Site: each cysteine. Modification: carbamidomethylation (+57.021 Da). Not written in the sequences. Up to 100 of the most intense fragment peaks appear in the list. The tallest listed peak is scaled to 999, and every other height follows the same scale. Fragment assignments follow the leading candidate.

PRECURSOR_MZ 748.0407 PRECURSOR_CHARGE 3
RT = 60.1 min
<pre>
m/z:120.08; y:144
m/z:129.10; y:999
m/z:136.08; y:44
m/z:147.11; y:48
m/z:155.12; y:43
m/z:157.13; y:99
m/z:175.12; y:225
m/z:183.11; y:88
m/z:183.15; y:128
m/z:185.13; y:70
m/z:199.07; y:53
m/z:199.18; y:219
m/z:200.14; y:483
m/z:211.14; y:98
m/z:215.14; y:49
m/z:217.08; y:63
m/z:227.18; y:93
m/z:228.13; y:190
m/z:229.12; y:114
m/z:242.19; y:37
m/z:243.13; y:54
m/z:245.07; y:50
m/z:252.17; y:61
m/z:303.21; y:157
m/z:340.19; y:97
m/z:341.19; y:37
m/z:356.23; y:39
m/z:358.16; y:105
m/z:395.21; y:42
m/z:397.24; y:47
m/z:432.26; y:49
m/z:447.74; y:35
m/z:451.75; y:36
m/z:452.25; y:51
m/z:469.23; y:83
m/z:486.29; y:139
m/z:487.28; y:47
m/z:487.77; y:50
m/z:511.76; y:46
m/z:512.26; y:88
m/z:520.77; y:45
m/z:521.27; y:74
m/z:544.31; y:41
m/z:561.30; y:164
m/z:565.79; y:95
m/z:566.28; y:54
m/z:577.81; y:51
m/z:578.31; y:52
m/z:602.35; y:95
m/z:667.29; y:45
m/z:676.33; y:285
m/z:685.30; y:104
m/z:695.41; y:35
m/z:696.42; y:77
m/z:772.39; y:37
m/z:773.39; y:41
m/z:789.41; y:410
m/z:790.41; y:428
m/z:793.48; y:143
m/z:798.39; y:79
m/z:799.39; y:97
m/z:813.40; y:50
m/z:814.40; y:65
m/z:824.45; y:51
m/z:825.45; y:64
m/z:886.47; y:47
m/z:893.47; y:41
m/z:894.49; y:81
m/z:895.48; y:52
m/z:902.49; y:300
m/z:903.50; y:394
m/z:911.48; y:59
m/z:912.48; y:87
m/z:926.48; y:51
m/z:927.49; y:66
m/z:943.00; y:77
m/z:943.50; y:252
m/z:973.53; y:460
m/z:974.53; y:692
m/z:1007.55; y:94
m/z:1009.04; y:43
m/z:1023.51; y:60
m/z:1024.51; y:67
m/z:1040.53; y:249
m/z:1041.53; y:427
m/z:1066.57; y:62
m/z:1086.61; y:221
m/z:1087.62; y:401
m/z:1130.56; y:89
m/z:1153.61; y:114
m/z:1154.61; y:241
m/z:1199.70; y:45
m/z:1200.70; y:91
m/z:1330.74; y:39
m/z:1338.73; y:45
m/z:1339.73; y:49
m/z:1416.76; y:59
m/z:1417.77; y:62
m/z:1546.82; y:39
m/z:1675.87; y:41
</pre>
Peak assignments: 147.11 [y1 +K]; 602.35 [y6]; 886.47 [y8 +FH]; 1130.56 [y10 +PM[Oxidation]]; 565.79 [y10^2]; 229.12 [b2 +ID]; 358.16 [b3 +E]; 129.10 [y1-H2O]; 487.28 [y5-H2O]; 1066.57 [y10-CH4SO]; 120.08 [immonium F]
Candidate sequences:
- IDELNLEGVEPM[Oxidation]FHPLSTGK - highly likely
Modifications: oxidation on M12
Formula: C99H156N24O33S
Calculated monoisotopic mass: 2241.0987 Da
Intensity explained: 15%
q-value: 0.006
Neutral mass: 2241.100 Da
Likely interfering peptide: NLKPLEESEIIAIIDEEKR (3+), giving 175.12 [y1]; 228.13 [b2]; 303.21 [y2]; 356.23 [b3]; 432.26 [y3]; 561.30 [y4]; 676.33 [y5]; 695.41 [b6]; 789.41 [y6]; 824.45 [b7]; 902.49 [y7]; 911.48 [b8]; 973.53 [y8]; 1040.53 [b9]; 1086.61 [y9]; 1153.61 [b10]; 1199.70 [y10]

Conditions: Sample details: organism: Metallosphaera javensis; material: whole cells; treatment: none (host monoculture). The peptides result from digestion with trypsin. Instrument: Orbitrap Exploris 480 (fragmentation by HCD).